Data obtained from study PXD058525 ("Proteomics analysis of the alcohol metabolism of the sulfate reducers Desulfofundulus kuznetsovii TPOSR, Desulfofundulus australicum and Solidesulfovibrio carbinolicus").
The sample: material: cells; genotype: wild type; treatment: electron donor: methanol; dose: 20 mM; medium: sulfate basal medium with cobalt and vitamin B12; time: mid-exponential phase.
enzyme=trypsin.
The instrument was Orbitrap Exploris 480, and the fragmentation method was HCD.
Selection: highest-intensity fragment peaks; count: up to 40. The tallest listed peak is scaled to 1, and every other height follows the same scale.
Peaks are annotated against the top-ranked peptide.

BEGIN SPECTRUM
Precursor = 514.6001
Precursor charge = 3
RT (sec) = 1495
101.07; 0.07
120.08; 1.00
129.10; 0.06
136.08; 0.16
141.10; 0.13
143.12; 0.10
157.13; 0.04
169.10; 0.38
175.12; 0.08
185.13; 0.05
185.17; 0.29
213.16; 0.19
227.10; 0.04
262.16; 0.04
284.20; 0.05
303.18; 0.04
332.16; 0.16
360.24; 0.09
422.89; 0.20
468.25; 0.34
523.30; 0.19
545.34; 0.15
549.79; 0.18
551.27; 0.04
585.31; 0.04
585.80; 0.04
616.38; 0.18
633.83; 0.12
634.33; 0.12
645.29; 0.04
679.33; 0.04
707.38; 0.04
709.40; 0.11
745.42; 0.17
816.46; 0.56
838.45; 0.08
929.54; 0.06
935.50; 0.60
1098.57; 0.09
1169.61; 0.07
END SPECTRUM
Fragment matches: {"175.12": "y1", "360.24": "y3", "523.30": "y4", "262.16": "y4^2", "709.40": "y6", "838.45": "y7", "935.50": "y8", "468.25": "y8^2", "1098.57": "y9", "549.79": "y9^2", "1169.61": "y10", "585.31": "y10^2", "633.83": "y11^2", "422.89": "y11^3", "101.07": "a2", "141.10": "int(PA-CO)", "169.10": "int(PA)", "227.10": "int(PE)", "332.16": "int(PAY)", "120.08": "F immonium", "136.08": "Y immonium", "634.33": "y11^2+i"}
Top candidate: GAFPAYPESVYGKR
P(correct): 0.99
Could also be: -
Monoisotopic mass: 1540.7674 Da | Share of listed intensity explained: 67% | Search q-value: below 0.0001 | Source protein: Ribonucleoside-diphosphate reductase (C3Y92_19175, A0A4P6HQG1) | Precursor neutral mass: 1540.778 Da | Residues whose order the peaks leave open: G1-F3, S9-V10, G12-K13
Probably mixed in: VLAEAGISIR, 2+, precursor 514.81. Ions: b2 213.16, b3 284.20, y5 545.34, y6 616.38, y7 745.42, y8 816.46, y9 929.54